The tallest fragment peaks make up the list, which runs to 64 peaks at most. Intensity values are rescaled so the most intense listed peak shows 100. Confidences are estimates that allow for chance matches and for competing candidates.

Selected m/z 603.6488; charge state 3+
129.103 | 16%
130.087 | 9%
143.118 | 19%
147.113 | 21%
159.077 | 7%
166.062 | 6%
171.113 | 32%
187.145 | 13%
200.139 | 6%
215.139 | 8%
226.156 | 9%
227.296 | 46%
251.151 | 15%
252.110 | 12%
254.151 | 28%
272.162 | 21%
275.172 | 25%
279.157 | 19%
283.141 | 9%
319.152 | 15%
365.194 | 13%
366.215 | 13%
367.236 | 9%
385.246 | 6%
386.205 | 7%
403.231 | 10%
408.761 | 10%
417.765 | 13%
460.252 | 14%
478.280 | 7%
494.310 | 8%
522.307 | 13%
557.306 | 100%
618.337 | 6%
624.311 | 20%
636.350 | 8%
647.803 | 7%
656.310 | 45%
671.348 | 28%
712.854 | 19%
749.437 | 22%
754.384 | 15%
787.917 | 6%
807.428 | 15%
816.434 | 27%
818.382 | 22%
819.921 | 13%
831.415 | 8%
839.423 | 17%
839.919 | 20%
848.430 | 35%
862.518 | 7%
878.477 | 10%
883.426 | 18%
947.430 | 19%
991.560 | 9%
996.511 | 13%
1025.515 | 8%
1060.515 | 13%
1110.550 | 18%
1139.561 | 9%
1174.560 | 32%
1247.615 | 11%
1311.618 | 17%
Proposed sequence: IGTIIHNIEM(ox)NPGQGAK
How sure: 0.99
Modified residues: oxidation on M10
Elemental formula: C77H129N23O25S
Calculated monoisotopic mass: 1807.9251 Da
Error: -0.3 ppm
Intensity explained: 83%
Cleavages seen: 15 of 16
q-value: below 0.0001
Measured neutral mass: 1807.925 Da
Stretches of unproven order: G15-A16
Assignments:
129.103 | 16% <y1-H2O>
130.087 | 9% <y1-NH3>
143.118 | 19% <a2>
147.113 | 21% <y1>
159.077 | 7% <int GT>
166.062 | 6% <unassigned>
171.113 | 32% <b2>
187.145 | 13% <int TI-CO>
200.139 | 6% <y2-H2O>
215.139 | 8% <int TI>
226.156 | 9% <unassigned>
227.296 | 46% <unassigned>
251.151 | 15% <int IH>
252.110 | 12% <int HN>
254.151 | 28% <b3-H2O>
272.162 | 21% <b3>
275.172 | 25% <y3>
279.157 | 19% <y6++>
283.141 | 9% <int PGQ>
319.152 | 15% <unassigned>
365.194 | 13% <int IHN>
366.215 | 13% <b7-H2O++>
367.236 | 9% <b4-H2O>
385.246 | 6% <b4>
386.205 | 7% <y4-NH3>
403.231 | 10% <y4>
408.761 | 10% <unassigned>
417.765 | 13% <unassigned>
460.252 | 14% <y5>
478.280 | 7% <int IIHN>
494.310 | 8% <unassigned>
522.307 | 13% <unassigned>
557.306 | 100% <y6>
618.337 | 6% <unassigned>
624.311 | 20% <y12-CH4SO++>
636.350 | 8% <unassigned>
647.803 | 7% <y12-NH3++>
656.310 | 45% <y12++>
671.348 | 28% <y7>
712.854 | 19% <y13++>
749.437 | 22% <b7>
754.384 | 15% <y8-CH4SO>
787.917 | 6% <y15-CH4SO++>
807.428 | 15% <unassigned>
816.434 | 27% <y16-CH4SO++>
818.382 | 22% <y8>
819.921 | 13% <y15++>
831.415 | 8% <unassigned>
839.423 | 17% <y16-H2O++>
839.919 | 20% <y16-NH3++>
848.430 | 35% <y16++>
862.518 | 7% <b8>
878.477 | 10% <unassigned>
883.426 | 18% <y9-CH4SO>
947.430 | 19% <y9>
991.560 | 9% <b9>
996.511 | 13% <y10-CH4SO>
1025.515 | 8% <unassigned>
1060.515 | 13% <y10>
1110.550 | 18% <y11-CH4SO>
1139.561 | 9% <unassigned>
1174.560 | 32% <y11>
1247.615 | 11% <y12-CH4SO>
1311.618 | 17% <y12>

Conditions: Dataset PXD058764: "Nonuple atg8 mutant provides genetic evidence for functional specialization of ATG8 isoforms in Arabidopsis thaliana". The sample was taken from Arabidopsis thaliana. Conditions of this sample: strain: Col-0; material: seedlings, 7-day-old; extract: streptavidin pull-down of biotinylated proteins, on-bead trypsin digest. For digestion, trypsin was used. Peptides were fragmented with HCD and the spectra were recorded on Orbitrap Exploris 480.